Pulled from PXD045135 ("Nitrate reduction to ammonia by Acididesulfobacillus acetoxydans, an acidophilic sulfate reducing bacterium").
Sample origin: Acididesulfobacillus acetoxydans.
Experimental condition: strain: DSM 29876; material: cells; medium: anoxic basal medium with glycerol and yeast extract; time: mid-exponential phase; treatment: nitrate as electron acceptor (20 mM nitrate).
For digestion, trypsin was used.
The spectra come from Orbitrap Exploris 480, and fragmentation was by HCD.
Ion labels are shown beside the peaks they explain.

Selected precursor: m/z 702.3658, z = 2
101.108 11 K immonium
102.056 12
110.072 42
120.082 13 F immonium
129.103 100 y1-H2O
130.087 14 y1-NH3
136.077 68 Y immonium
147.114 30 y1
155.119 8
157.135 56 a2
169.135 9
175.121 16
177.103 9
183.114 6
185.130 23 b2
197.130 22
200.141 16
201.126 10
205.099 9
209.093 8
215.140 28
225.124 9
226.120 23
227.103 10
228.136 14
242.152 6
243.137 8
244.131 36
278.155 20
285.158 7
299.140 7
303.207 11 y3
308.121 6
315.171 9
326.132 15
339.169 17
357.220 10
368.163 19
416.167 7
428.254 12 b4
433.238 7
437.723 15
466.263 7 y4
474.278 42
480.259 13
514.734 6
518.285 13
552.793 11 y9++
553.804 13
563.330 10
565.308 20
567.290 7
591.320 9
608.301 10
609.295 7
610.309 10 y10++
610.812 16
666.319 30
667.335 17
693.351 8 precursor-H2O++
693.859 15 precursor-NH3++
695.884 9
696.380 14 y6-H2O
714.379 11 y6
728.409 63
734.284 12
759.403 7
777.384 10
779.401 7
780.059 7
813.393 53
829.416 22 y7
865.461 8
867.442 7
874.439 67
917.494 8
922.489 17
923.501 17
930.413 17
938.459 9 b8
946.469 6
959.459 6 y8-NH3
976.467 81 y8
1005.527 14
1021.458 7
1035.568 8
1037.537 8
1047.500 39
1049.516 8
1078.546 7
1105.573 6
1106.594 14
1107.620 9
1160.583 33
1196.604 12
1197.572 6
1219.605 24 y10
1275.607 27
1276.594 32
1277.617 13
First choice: AIDKFDFTYGVK (99%)
Elemental formula: C67H98N14O19 | Calculated mass: 1402.7133 Da | Mass error: +2.7 ppm | Backbone bonds with an ion: 8 of 11 | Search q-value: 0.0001 | Protein: RNA polymerase sigma factor (DEACI_2546, A0A8S0XC67) | Location: 75-86 | Species: Acididesulfobacillus acetoxydans | Neutral mass: 1402.717 Da | Order taken from the database: A1-I2, F7-T8, G10-V11
Probably co-isolated: KDLAYFGEFGTR, charge 2, m/z 702.36; its peaks: y1 175.121, b2 244.131, y4 480.259, b5 591.320, y7 813.393, y9 1047.500, y10 1160.583, y11 1275.607